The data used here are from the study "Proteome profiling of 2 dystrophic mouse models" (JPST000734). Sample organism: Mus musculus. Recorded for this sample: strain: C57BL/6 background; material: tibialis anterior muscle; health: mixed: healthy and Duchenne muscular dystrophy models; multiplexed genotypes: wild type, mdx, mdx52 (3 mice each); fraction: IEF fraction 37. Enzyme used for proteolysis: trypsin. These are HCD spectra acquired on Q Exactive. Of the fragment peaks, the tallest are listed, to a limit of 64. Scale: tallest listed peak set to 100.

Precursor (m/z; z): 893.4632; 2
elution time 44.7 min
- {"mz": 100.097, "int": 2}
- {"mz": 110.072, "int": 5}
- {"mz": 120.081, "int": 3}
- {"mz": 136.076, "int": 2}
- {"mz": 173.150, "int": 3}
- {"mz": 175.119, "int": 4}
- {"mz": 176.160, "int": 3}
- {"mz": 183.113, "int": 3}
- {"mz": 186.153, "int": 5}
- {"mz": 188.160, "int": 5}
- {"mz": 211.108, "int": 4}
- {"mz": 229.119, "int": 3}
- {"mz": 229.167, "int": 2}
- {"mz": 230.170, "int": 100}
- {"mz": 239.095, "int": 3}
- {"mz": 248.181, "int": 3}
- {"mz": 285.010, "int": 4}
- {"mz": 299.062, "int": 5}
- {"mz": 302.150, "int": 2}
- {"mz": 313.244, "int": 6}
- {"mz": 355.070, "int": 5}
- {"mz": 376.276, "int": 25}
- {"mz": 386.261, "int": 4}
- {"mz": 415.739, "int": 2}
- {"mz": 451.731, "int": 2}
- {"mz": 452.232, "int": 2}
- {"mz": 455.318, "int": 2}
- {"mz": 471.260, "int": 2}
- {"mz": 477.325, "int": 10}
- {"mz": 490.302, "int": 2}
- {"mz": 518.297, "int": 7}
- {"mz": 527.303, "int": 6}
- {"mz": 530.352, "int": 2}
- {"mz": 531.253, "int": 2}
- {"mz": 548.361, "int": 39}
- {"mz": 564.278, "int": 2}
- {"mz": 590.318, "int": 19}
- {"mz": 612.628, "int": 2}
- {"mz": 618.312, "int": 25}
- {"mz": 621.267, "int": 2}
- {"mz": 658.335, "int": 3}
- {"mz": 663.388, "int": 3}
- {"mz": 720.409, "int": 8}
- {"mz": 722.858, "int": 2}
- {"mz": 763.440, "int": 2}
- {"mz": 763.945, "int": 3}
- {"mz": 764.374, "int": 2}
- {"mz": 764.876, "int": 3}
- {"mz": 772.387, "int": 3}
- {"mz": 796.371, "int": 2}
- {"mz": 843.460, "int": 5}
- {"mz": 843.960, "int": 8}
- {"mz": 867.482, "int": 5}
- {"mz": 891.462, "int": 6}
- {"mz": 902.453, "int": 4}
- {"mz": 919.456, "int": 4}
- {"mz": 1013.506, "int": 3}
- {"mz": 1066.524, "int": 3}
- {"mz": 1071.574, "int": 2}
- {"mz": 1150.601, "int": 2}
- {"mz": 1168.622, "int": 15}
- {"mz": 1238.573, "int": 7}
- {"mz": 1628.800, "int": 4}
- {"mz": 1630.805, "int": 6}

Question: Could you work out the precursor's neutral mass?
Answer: Taking the proton mass 1.00728 off the m/z and then multiplying by 2 gives 1784.912 Da.

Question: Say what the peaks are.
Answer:
m/z 120.08: immonium F
m/z 230.17: tag ion
m/z 302.15: PGF internal
m/z 376.28: y(1)
m/z 477.33: y(2)
m/z 530.35: y(3)-H2O
m/z 548.36: y(3)
m/z 590.32: a(2)
m/z 618.31: b(2)
m/z 621.27: PGFFGD internal
m/z 663.39: y(4)
m/z 720.41: y(5)
m/z 772.39: b(4)
m/z 867.48: y(6)
m/z 891.46: a(5)
m/z 919.46: b(5)
m/z 1066.52: b(6)
m/z 1071.57: y(8)
m/z 1150.60: y(9)-H2O
m/z 1168.62: y(9)
m/z 1238.57: b(8)

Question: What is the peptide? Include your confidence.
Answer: {"[TMT6plex]-C[Carbamidomethyl]K[Succinyl]PGFFGDATK[TMT6plex]": "fairly confident, 90%"}

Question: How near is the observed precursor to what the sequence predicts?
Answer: The calculated value is m/z 893.4659, and the resulting error is -3.1 ppm.